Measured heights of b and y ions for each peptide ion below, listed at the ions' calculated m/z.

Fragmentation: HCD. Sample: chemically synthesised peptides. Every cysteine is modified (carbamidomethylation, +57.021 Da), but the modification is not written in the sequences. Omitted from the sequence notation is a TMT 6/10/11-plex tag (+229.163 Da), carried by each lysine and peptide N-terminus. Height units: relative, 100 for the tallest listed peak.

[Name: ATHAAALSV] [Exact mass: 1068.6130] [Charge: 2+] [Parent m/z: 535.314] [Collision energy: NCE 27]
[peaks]
205.118 13 (y2) / 305.679 11 (b4(2+)) / 318.202 3 (y3) / 341.198 34 (b5(2+)) /
376.716 100 (b6(2+)) / 389.239 1 (y4) / 433.258 18 (b7(2+)) / 476.774 7 (b8(2+)) /
539.314 5 (b3) / 610.351 4 (b4) / 681.388 4 (b5) / 752.425 5 (b6) /
865.509 1 (b7)

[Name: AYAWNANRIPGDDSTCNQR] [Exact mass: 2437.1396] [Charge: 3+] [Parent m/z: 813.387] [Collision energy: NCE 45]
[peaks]
175.119 69 (y1) / 301.207 65 (b1) / 303.178 12 (y2) / 383.169 10 (y6(2+)) /
417.220 8 (y3) / 464.271 65 (b2) / 535.308 100 (b3) / 577.251 7 (y4) /
588.809 19 (b8(2+)) / 678.299 4 (y5) / 721.387 32 (b4) / 722.388 12 (b11(2+)) /
765.331 58 (y6) / 779.902 8 (b12(2+)) / 835.430 35 (b5) / 837.415 13 (b13(2+)) /
880.358 33 (y7) / 906.467 14 (b6) / 987.945 3 (y17(2+)) / 995.385 4 (y8) /
1020.510 16 (b7) / 1052.406 12 (y9) / 1149.459 42 (y10) / 1262.543 8 (y11)

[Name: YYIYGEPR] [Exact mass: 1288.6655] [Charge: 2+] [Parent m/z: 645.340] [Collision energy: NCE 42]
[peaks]
175.119 39 (y1) / 272.172 100 (y2) / 393.234 37 (b1) / 458.236 3 (y4) /
556.297 44 (b2) / 621.299 5 (y5) / 669.381 24 (b3) / 734.383 3 (y6) /
832.444 7 (b4) / 889.466 9 (b5) / 897.446 5 (y7) / 1018.508 4 (b6)

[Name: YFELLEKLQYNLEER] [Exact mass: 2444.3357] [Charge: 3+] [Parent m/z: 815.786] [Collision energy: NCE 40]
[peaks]
175.119 100 (y1) / 304.162 93 (y2) / 393.234 71 (b1) / 433.204 10 (y3) /
540.302 37 (b2) / 546.288 12 (y4) / 660.331 17 (y5) / 669.345 96 (b3) /
691.410 53 (b7(2+)) / 711.401 16 (y9(2+)) / 747.952 28 (b8(2+)) / 775.922 9 (y10(2+)) /
782.429 72 (b4) / 811.982 42 (b9(2+)) / 823.394 29 (y6) / 832.464 12 (y11(2+)) /
889.006 11 (y12(2+)) / 893.513 12 (b10(2+)) / 895.513 39 (b5) / 950.535 37 (b11(2+)) /
951.453 29 (y7) / 953.528 12 (y13(2+)) / 1007.077 7 (b12(2+)) / 1024.555 38 (b6) /
1027.062 22 (y14(2+)) / 1064.537 37 (y8) / 1071.598 8 (b13(2+)) / 1136.119 12 (b14(2+)) /
1421.795 8 (y9) / 1550.838 6 (y10) / 1663.922 5 (y11) / 1777.006 3 (y12)

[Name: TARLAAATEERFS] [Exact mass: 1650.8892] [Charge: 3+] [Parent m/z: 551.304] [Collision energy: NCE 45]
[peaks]
106.050 12 (y1) / 253.118 33 (y2) / 279.682 100 (b3(2+)) / 331.218 53 (b1) /
334.156 2 (y5(2+)) / 336.224 10 (b4(2+)) / 371.742 18 (b5(2+)) / 402.255 69 (b2) /
407.261 33 (b6(2+)) / 409.219 53 (y3) / 442.779 45 (b7(2+)) / 493.303 49 (b8(2+)) /
538.262 90 (y4) / 557.825 90 (b9(2+)) / 622.346 55 (b10(2+)) / 661.347 2 (y12(2+)) /
667.305 27 (y5) / 742.477 4 (b5) / 768.352 35 (y6) / 813.514 6 (b6) /
839.389 37 (y7) / 884.552 4 (b7) / 910.427 35 (y8) / 981.464 27 (y9) /
985.599 4 (b8) / 1094.548 14 (y10) / 1114.642 4 (b9)

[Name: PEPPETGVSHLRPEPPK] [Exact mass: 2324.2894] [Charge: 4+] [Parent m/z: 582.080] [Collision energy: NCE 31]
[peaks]
237.168 2 (y2(2+)) / 285.694 10 (y3(2+)) / 327.223 1 (b1) / 376.276 18 (y1) /
398.742 3 (y5(2+)) / 401.578 11 (y8(3+)) / 430.589 17 (y9(3+)) / 456.266 77 (b2) /
463.612 6 (y10(3+)) / 473.328 16 (y2) / 476.793 6 (y6(2+)) / 482.619 11 (y11(3+)) /
516.302 25 (y12(3+)) / 533.335 26 (y7(2+)) / 553.318 47 (b3) / 559.316 2 (y13(3+)) /
570.381 19 (y3) / 585.979 16 (b14(3+)) / 591.667 5 (y14(3+)) / 601.864 38 (y8(2+)) /
618.330 5 (b15(3+)) / 624.018 21 (y15(3+)) / 630.825 3 (b10(2+)) / 645.380 100 (y9(2+)) /
650.371 2 (b4) / 687.367 6 (b11(2+)) / 694.914 22 (y10(2+)) / 723.425 65 (y11(2+)) /
765.417 7 (b12(2+)) / 773.949 62 (y12(2+)) / 779.414 39 (b5) / 796.477 7 (y5) /
838.470 21 (y13(2+)) / 878.465 8 (b14(2+)) / 880.461 8 (b6) / 886.996 19 (y14(2+)) /
935.523 3 (y15(2+)) / 937.483 33 (b7) / 1036.551 6 (b8) / 1123.583 5 (b9)

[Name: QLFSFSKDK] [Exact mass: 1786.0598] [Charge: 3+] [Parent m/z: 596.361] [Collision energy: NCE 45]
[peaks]
120.081 20 (Imm-F) / 358.229 100 (b1) / 376.276 74 (y1) / 468.300 3 (y4(2+)) /
471.313 45 (b2) / 491.303 20 (y2) / 541.834 5 (y5(2+)) / 585.350 8 (y6(2+)) /
618.381 25 (b3) / 658.884 6 (y7(2+)) / 705.413 19 (b4) / 706.403 11 (b8(2+)) /
715.426 11 (y8(2+)) / 848.561 3 (y3) / 852.482 8 (b5) / 935.593 6 (y4) /
939.514 7 (b6) / 1082.661 5 (y5) / 1169.693 7 (y6) / 1316.761 4 (y7)